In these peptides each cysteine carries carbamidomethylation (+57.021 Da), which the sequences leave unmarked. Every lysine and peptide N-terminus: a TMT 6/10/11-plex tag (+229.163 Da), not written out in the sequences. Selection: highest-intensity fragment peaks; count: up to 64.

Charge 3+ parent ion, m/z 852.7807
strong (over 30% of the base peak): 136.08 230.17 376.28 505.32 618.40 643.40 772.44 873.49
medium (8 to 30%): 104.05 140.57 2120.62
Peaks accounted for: {"376.28": "y_1", "505.32": "y_2", "618.40": "y_3", "643.40": "b_4", "772.44": "b_5", "873.49": "b_6", "104.05": "imm M", "136.08": "imm Y", "230.17": "whole tag"}
Candidate: VNTVETMAGGYLTNEEIEK (fairly high, 90%)
PTMs: only the fixed ones
Precursor error: +0.3 ppm
Intensity explained: 91%
Bond coverage: 6 of 18
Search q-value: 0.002
Order taken from the database: V1-V4, M7-E16

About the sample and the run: The biological material was derived from Danio rerio. Conditions of this sample: material: testis; time: 21 days exposure. Cleavage enzyme: trypsin. Mass spectrometer: Q Exactive.